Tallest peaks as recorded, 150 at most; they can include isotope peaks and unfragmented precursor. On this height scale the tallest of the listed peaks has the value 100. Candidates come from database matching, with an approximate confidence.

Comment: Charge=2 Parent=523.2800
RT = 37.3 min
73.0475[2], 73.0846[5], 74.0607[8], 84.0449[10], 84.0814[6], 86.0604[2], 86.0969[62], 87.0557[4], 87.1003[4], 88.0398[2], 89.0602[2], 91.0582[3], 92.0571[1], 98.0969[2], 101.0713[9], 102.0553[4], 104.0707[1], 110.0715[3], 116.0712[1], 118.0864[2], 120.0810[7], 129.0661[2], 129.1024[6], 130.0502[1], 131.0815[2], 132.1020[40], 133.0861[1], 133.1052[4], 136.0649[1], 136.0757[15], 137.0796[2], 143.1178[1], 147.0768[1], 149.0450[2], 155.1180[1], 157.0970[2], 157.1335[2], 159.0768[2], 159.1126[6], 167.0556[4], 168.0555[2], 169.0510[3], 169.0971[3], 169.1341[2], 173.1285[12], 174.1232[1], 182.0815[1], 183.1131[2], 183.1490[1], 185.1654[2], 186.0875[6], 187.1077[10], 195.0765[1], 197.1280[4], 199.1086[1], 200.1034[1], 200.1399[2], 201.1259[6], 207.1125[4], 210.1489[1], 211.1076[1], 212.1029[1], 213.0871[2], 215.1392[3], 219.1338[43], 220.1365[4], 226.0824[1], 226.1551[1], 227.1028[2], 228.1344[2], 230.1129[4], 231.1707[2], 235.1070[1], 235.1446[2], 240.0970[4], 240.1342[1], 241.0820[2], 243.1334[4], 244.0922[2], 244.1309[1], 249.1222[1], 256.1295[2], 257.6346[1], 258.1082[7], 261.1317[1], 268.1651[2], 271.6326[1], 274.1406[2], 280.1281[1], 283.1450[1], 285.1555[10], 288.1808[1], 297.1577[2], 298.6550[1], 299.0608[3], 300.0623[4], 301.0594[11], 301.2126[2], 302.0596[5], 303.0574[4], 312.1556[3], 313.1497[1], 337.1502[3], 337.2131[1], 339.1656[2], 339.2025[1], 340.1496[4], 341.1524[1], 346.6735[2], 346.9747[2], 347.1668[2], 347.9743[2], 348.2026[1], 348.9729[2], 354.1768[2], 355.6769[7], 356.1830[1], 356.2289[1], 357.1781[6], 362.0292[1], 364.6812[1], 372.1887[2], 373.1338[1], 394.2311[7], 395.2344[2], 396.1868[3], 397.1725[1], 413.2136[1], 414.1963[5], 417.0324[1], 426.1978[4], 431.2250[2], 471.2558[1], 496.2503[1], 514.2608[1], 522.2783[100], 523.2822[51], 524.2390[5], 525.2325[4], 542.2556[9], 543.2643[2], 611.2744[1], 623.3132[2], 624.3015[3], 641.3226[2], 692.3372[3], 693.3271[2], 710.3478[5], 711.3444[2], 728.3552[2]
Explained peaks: 132.1020 -> y1 | 219.1338 -> y2 | 258.1082 -> b2 | 357.1781 -> b3 | 414.1963 -> b4 | 542.2556 -> b5 | 641.3226 -> b6 | 728.3552 -> b7 | 201.1259 -> y2-H2O | 240.0970 -> b2-H2O | 241.0820 -> b2-NH3 | 339.1656 -> b3-H2O | 340.1496 -> b3-NH3 | 396.1868 -> b4-H2O | 397.1725 -> b4-NH3 | 525.2325 -> b5-NH3 | 623.3132 -> b6-H2O | 624.3015 -> b6-NH3 | 710.3478 -> b7-H2O | 101.0713 -> a1 | 230.1129 -> a2 | 514.2608 -> a5 | 523.2822 -> prec^2 | 129.1024 -> int. VG-CO | 157.0970 -> int. VG | 159.1126 -> int. VS-CO | 169.0971 -> int. VS-H2O | 186.0875 -> int. GQ | 187.1077 -> int. VS | 200.1399 -> int. QV-CO | 228.1344 -> int. QV | 256.1295 -> int. SVS-H2O | 274.1406 -> int. SVS | 285.1555 -> int. VGQ | 372.1887 -> int. GQVS | 84.0449 -> E-H2O immonium | 86.0969 -> L/I immonium | 102.0553 -> E immonium | 87.1003 -> L/I immonium M+1 | 133.1052 -> y1 M+1 | 220.1365 -> y2 M+1 | 341.1524 -> b3-NH3 M+1
Matches:
#1 QEVGQVSVSL (99%)
PTMs: none
Formula: C44H76N12O17
Theoretical neutral mass: 1044.5451 Da
Precursor mass error: +0.3 ppm
Bonds covered: 8 of 9
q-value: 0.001
Neutral mass: 1044.545 Da
Order not fixed by the main ion series: Q1-E2

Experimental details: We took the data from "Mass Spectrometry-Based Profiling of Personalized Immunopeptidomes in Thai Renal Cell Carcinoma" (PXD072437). Sample from Homo sapiens. Sample conditions: material: kidney tumour tissue; clinical group: renal cell carcinoma; extract: HLA class I immunopeptides (W6/32 immunoprecipitation); fraction: 3. The samples were not digested with a protease. Instrument = Q Exactive HF.